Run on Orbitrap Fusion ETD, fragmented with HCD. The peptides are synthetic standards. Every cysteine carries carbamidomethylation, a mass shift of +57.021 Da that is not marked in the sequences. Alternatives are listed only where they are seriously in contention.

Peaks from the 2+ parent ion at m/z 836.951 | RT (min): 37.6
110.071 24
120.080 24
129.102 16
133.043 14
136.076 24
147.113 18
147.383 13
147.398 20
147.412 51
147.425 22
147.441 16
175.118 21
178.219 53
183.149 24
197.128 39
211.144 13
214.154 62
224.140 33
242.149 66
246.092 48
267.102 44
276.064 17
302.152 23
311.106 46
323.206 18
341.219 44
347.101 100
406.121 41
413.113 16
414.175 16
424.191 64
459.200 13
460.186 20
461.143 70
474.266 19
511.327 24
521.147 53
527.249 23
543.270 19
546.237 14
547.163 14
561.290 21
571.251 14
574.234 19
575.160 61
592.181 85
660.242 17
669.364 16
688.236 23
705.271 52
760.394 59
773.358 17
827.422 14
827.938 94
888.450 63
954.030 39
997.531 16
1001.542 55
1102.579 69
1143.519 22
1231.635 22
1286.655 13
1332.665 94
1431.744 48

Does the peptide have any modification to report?
No, none.

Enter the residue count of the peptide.
15 residues in total.

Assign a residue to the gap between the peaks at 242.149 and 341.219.
The gap comes to 99.070. The residue that fits is valine (V), residue mass 99.068.

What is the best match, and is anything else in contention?
QLVTETLQQASRVAE
Confidence: 0.99

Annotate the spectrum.
474.266 = y4+; 561.290 = y5+; 760.394 = y7+; 888.450 = y8+; 1001.542 = y9+; 1102.579 = y10+; 1231.635 = y11+; 1332.665 = y12+; 1431.744 = y13+; 242.149 = b2+; 341.219 = b3+; 224.140 = b2-H2O+; 323.206 = b3-H2O+; 669.364 = b12-H2O++; 214.154 = a2+; 827.938 = precursor-H2O++

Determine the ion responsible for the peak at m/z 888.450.
It is y8+ at m/z 888.450: the last 8 residues (QQASRVAE), charge 1+.

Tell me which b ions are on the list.
b2 and b3.